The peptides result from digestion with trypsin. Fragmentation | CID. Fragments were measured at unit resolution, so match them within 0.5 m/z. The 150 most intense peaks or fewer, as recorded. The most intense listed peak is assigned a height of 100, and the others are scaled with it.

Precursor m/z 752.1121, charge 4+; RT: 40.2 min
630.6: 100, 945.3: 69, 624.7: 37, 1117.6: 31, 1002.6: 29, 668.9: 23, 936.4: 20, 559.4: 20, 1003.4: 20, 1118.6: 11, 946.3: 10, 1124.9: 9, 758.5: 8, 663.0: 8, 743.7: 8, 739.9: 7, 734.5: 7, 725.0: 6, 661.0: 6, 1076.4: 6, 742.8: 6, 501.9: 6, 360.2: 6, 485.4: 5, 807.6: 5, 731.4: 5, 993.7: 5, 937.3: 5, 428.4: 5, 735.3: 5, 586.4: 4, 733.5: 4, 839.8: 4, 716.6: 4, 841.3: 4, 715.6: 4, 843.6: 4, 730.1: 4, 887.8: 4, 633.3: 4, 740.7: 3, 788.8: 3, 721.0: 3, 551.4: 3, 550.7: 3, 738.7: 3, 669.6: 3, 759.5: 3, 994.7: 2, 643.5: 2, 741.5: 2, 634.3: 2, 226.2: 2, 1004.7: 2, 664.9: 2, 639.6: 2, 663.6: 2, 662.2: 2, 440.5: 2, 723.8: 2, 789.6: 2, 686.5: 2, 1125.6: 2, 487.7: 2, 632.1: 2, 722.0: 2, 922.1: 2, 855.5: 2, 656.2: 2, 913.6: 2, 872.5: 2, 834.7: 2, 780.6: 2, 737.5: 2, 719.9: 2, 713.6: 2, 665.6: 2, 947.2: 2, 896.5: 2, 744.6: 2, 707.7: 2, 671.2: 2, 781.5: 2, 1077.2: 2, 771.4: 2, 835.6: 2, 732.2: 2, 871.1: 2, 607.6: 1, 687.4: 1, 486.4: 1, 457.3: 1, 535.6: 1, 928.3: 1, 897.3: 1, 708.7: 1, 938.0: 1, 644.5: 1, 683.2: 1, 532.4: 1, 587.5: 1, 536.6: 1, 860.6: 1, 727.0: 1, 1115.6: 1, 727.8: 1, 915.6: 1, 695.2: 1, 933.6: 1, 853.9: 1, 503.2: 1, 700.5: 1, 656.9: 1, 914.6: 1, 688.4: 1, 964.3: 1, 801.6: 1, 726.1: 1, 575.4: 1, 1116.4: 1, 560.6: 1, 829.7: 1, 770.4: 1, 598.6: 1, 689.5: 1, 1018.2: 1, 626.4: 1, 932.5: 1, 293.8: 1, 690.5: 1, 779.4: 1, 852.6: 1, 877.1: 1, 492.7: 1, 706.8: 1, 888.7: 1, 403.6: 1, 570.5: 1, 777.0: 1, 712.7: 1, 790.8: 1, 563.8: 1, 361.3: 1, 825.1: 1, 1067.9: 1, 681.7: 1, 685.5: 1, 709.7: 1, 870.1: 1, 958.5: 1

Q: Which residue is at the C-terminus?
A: Lysine, i.e. K.

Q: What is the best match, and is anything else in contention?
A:
* RTQVTGDPFDPNTQQGPQVDEEQYKK (confident)

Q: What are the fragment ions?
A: y16²⁺ at 945.3 | y16³⁺ at 630.6 | y17³⁺ at 668.9 | y19²⁺ at 1124.9 | b4 at 485.4 | b5 at 586.4 | b6 at 643.5 | b7 at 758.5 | b10 at 1117.6 | b10²⁺ at 559.4 | b13²⁺ at 715.6 | b15²⁺ at 843.6 | y16-H2O³⁺ at 624.7 | y16-H2O²⁺ or y16-NH3²⁺ at 936.4 | b9 or y17²⁺ at 1002.6 | b4 M+1 at 486.4 | b5 M+1 at 587.5 | b6 M+1 at 644.5 | b7 M+1 at 759.5 | b10 M+1 at 1118.6

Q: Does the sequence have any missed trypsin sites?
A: The sequence shows 2: after R1 and K25.

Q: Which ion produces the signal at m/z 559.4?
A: Peak at m/z 559.4, assigned b10²⁺: the first 10 residues (RTQVTGDPFD), charge 2+.